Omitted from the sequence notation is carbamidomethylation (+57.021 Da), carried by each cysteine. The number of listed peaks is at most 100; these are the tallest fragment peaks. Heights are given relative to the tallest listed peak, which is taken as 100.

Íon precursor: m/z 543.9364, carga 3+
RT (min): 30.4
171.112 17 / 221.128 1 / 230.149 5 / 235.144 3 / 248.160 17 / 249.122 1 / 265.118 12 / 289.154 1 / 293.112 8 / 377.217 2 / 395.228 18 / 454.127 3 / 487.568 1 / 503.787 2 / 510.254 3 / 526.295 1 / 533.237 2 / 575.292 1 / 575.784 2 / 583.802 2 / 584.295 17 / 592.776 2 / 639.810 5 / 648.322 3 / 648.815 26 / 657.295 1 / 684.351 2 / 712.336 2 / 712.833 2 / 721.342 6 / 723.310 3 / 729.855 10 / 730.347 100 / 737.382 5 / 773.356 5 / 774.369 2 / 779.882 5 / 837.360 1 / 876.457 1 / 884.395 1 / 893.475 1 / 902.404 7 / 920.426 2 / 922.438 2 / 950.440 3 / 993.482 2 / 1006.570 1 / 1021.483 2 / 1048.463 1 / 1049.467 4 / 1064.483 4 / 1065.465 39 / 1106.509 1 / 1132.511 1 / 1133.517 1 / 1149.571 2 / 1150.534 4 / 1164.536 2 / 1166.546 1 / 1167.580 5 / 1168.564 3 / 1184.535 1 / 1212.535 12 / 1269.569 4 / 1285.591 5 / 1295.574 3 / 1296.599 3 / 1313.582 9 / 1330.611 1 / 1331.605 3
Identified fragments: no assignments
Leading candidate: none found
Observed mass: 1628.787 Da

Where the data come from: The sample analysed here came from Nicotiana benthamiana. Sample conditions: material: leaf; treatment: vehicle (DMSO). Peptides were generated by digestion with trypsin. Instrument used: Q Exactive. Fragmentation used: HCD.